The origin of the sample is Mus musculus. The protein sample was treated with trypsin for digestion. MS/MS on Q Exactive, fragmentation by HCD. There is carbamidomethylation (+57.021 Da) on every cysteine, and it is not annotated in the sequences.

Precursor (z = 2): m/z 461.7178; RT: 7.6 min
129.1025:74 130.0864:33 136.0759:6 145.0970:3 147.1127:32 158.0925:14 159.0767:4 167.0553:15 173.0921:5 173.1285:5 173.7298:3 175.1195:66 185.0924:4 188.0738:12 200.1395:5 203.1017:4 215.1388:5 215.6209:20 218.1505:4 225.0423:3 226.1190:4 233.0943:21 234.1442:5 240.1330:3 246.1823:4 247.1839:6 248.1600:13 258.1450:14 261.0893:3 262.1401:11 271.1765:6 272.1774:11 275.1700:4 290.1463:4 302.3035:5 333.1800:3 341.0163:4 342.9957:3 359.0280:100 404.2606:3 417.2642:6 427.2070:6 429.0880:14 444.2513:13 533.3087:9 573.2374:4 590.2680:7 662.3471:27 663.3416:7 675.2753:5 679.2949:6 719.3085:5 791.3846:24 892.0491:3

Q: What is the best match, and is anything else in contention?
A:
1. MEEETKR, 0.95

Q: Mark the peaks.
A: y1-NH3 at 158.0925, y1 at 175.1195, a2 at 233.0943, b2 at 261.0893, y3 at 404.2606, y4 at 533.3087, y5 at 662.3471, y6 at 791.3846

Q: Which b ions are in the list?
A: b2.